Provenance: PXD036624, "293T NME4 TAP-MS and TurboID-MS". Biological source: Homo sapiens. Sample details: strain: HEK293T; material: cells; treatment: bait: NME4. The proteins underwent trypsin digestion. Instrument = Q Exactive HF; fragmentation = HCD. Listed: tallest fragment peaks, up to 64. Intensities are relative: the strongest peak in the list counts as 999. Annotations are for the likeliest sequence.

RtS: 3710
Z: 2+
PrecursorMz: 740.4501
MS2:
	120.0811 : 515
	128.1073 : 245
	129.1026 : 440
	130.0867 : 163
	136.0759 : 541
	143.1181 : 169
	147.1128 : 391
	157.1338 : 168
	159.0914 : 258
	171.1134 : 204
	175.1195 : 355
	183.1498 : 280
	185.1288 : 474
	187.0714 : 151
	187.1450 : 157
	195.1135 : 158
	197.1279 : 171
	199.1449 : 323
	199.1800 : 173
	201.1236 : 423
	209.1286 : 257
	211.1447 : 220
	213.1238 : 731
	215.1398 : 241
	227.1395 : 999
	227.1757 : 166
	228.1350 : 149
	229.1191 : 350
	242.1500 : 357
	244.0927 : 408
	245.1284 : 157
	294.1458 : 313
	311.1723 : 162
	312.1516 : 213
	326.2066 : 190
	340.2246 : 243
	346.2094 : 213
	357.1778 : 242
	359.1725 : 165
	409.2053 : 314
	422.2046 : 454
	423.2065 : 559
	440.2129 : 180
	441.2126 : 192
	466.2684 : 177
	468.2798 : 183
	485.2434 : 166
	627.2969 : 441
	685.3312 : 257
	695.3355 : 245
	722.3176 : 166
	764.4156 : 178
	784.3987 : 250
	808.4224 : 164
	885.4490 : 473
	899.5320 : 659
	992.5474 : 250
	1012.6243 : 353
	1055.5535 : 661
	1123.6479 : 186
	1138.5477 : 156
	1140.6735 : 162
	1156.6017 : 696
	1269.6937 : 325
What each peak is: 128.1073 is a1 | 129.1026 is y1-H2O | 130.0867 is y1-NH3 | 147.1128 is y1 | 199.1449 is a2 | 201.1236 is y2-NH3 | 209.1286 is b2-H2O | 227.1395 is b2 | 242.1500 is int. LGA | 340.2246 is b3 | 346.2094 is y4 | 468.2798 is b4 | 899.5320 is y10 | 1012.6243 is y11 | 1123.6479 is y12-NH3 | 1140.6735 is y12
Top candidate: (ac)-LAIQLGAQALLGAAK
Estimated confidence: outside chance
Also possible: none in contention